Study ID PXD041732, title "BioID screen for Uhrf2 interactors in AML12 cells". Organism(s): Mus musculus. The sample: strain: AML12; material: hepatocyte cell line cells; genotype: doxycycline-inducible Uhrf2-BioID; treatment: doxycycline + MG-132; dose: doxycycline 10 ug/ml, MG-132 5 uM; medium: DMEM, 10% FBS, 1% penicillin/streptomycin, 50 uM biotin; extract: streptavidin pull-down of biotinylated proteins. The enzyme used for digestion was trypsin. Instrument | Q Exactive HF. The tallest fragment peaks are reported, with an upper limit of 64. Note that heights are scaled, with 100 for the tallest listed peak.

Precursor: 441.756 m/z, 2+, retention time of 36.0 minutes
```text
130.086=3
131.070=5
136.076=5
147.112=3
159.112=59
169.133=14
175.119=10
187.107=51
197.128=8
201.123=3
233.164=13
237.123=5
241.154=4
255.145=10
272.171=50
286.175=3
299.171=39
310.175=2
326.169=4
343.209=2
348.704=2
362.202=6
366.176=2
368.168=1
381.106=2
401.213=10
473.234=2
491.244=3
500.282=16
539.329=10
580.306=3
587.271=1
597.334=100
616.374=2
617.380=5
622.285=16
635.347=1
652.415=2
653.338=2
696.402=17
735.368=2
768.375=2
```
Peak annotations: y1 +R (175.119), y2 +P (272.171), y3 +E (401.213), y4 +V (500.282), y5 +P (597.334), y5++ (299.171), y6 +V (696.402), y6++ (348.704), b2 +SV (187.107), b3 +V (286.175), y2-NH3 (255.145), y5-NH3 (580.306), a2 (159.112), int VP-CO (169.133), int VP (197.128), int PVE (326.169)
Possible sequences:
1. SVVPVEPR (99%)
Elemental formula: C39H67N11O12; Calculated monoisotopic mass: 881.4971 Da; Explained intensity: 80%; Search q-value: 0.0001; Taxon: Mus musculus; Precursor neutral mass: 881.497 Da; Order not shown by the fragments: S1-V2